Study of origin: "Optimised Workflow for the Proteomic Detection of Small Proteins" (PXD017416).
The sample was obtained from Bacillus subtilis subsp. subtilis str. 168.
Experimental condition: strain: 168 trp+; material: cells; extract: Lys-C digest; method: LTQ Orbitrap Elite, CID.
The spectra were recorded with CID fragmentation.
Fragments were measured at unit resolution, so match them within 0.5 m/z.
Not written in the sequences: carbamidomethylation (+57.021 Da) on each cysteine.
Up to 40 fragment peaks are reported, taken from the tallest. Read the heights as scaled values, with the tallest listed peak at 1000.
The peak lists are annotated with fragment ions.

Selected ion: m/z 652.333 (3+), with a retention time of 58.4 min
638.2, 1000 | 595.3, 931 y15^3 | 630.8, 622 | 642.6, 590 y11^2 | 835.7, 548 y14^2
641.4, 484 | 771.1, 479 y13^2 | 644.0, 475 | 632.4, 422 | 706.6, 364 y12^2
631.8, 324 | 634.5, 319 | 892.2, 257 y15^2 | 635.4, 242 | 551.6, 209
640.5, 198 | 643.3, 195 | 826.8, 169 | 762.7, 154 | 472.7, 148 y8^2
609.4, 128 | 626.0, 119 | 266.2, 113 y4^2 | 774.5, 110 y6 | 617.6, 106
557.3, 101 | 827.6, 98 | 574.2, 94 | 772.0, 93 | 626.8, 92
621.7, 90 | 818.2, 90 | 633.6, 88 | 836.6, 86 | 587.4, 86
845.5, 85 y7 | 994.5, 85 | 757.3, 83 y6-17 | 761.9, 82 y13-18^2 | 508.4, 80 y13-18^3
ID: [Carbamyl]-EIEEKPLEVAQDRNNK (high)
Modified residues: carbamylation on the N-terminus
Calculated monoisotopic mass: 1953.9756 Da
Intensity explained: 39%
Source protein: Uncharacterized protein YuaE (yuaE, O32078)
Observed mass: 1953.977 Da
Order not fixed by the main ion series: P6-E8, Q11-D12, R13-K16